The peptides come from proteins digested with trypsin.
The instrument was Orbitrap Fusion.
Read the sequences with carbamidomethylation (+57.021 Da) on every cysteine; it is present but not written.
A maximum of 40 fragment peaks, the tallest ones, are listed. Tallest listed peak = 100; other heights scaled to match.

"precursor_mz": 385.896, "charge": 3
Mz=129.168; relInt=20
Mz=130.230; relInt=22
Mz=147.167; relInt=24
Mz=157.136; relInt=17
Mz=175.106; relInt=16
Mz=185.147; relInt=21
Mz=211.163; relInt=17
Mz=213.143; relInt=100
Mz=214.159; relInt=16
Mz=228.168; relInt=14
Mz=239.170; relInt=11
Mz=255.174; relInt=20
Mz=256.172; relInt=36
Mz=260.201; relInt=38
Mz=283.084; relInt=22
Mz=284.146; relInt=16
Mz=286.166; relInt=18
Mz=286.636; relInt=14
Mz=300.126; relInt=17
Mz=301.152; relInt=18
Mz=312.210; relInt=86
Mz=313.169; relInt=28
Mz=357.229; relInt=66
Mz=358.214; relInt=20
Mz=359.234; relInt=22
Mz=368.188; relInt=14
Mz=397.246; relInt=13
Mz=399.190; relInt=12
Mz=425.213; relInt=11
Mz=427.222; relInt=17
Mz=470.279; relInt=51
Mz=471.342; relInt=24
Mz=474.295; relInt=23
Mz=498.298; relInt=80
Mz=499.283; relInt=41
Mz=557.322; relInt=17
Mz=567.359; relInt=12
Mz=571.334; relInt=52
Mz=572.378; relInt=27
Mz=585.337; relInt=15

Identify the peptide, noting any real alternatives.
- RVEISPDVLK	near certain, 99%

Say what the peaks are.
260.201 [y2]; 474.295 [y4]; 571.334 [y5]; 286.166 [y5 2+]; 256.172 [b2]; 498.298 [b4]; 585.337 [b5]; 368.188 [b3-NH3]; 357.229 [a3]

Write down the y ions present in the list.
y2, y4 and y5.

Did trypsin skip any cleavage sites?
1 left uncut: after R1.